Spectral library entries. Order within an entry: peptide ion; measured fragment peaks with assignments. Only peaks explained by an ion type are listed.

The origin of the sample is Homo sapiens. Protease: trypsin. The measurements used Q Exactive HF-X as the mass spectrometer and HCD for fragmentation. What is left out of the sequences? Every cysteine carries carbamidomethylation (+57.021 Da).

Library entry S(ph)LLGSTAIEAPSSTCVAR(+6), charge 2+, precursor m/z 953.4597
243.134; 4% [int(IE)]
252.178; 5% [y2]
253.095; 5% [a2]
281.089; 7% [b2]
296.197; 18% [b3-H3PO4]
317.148; 4% [int(GSTA)]
353.220; 11% [b4-H3PO4]
366.177; 3% [a3]
394.172; 12% [b3]
440.251; 7% [b5-H3PO4]
451.198; 6% [b4]
541.293; 3% [b6-H3PO4]
612.328; 14% [y5]
699.352; 4% [y6]
725.423; 13% [b8-H3PO4]
786.383; 4% [y7]
854.469; 7% [b9-H3PO4]
866.406; 5% [y8-NH3]
883.440; 100% [y8]
904.462; 6% [p-H3PO4(2+)]
925.504; 5% [b10-H3PO4]
936.457; 7% [y9-H2O]
1065.497; 5% [y10-H2O]
1083.520; 82% [y10]
1196.604; 51% [y11]
1249.628; 3% [y12-H2O]
1267.646; 31% [y12]
1368.687; 21% [y13]
1455.708; 13% [y14]
1512.748; 35% [y15]
Conf.: 99%

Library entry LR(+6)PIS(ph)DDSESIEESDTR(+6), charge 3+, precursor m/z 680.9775
201.123; 8% [int(SI)]
215.138; 5% [int(IE-CO)]
217.082; 5% [int(SE)]
243.133; 6% [int(IE)]
259.186; 22% [b2-NH3]
276.212; 19% [b2]
282.187; 62% [y2]
397.214; 6% [y3]
436.733; 8% [b8-H3PO4(2+)]
484.246; 23% [y4]
486.349; 10% [b4]
501.253; 4% [b9-H3PO4(2+)]
544.774; 9% [b10-H3PO4(2+)]
595.278; 4% [y5-H2O]
613.289; 45% [y5]
670.391; 6% [b6-H3PO4]
724.324; 16% [y6-H2O]
742.332; 100% [y6]
785.427; 17% [b7-H3PO4]
855.417; 18% [y7]
872.458; 12% [b8-H3PO4]
883.401; 8% [b7]
942.447; 28% [y8]
952.428; 7% [b8-H2O]
970.427; 4% [b8]
1001.501; 13% [b9-H3PO4]
1081.464; 4% [b9-H2O]
1088.533; 16% [b10-H3PO4]
1099.484; 5% [b9]
1168.499; 25% [b10-H2O]
1186.497; 8% [b10]
Conf.: 99%

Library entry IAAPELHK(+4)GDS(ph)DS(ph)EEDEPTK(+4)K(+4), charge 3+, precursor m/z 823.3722
256.166; 50% [b3]
331.228; 20% [int(PTK(+4))]
340.188; 11% [int(PEL)]
477.245; 11% [int(PELH)]
481.359; 41% [y4]
592.395; 20% [y5-H2O]
610.401; 27% [y5]
725.429; 18% [y6]
738.319; 30% [y18(3+)]
762.002; 16% [y19(3+)]
790.712; 38% [p-H3PO4(3+)]
854.474; 12% [y7]
888.397; 19% [y15-H3PO4(2+)]
944.939; 17% [y16-H3PO4(2+)]
1052.540; 11% [y9-H3PO4]
1057.986; 100% [y18-H3PO4(2+)]
1093.508; 33% [y19-H3PO4(2+)]
1106.977; 22% [y18(2+)]
1129.019; 38% [y20-H3PO4(2+)]
1150.510; 13% [y9]
1506.600; 13% [y13-H3PO4]
Conf.: 99%

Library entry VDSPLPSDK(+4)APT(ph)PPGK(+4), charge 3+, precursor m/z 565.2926
211.144; 14% [int(PL)]
215.103; 55% [b2]
280.164; 17% [int(SPL-H2O)]
282.110; 19% [int(DSP-H2O)]
298.177; 11% [int(SPL)]
300.120; 16% [int(DSP)]
302.134; 8% [b3]
305.213; 14% [y3]
340.669; 8% [y6(2+)]
384.257; 8% [y4-H2O]
402.265; 100% [y4]
432.238; 16% [int(PSDK(+4))]
503.275; 14% [int(PSDK(+4)A)]
542.817; 46% [y11-H3PO4(2+)]
547.292; 26% [b11-H2O(2+)]
556.302; 17% [b11(2+)]
582.353; 19% [y6-H3PO4]
591.805; 58% [y11(2+)]
599.358; 10% [y12-H3PO4(2+)]
647.885; 7% [y13-H3PO4(2+)]
680.334; 19% [y6]
691.407; 14% [y14-H3PO4(2+)]
696.873; 13% [y13(2+)]
740.392; 13% [y14(2+)]
740.890; 15% [y14(2+)+i]
748.908; 11% [y15-H3PO4(2+)]
751.373; 13% [y7]
987.570; 9% [y10-H3PO4]
1084.630; 26% [y11-H3PO4]
1182.592; 19% [y11]
Conf.: 99%

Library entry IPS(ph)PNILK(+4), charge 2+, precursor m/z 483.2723
211.144; 8% [b2]
212.103; 4% [int(PN)]
237.063; 3% [int(PS(ph)-CO)]
246.210; 1% [y2-H2O]
264.222; 11% [y2]
265.059; 16% [int(PS(ph))]
280.166; 2% [b3-H3PO4]
325.187; 8% [int(PNI)]
329.217; 4% [y6-H3PO4(2+)]
377.305; 4% [y3]
377.742; 9% [y7-H3PO4(2+)]
378.142; 3% [b3]
418.219; 2% [y7-NH3(2+)]
426.730; 100% [y7(2+)]
438.271; 4% [int(PNIL)]
476.154; 6% [int(PS(ph)PN)]
491.262; 11% [b5-H3PO4]
491.347; 3% [y4]
561.243; 8% [a5]
588.403; 34% [y5]
589.240; 19% [b5]
604.346; 18% [b6-H3PO4]
657.422; 14% [y6-H3PO4]
674.327; 9% [a6]
685.303; 3% [b6-NH3]
702.322; 10% [b6]
737.390; 2% [y6-H2O]
754.477; 32% [y7-H3PO4]
755.395; 4% [y6]
852.451; 8% [y7]
Conf.: 99%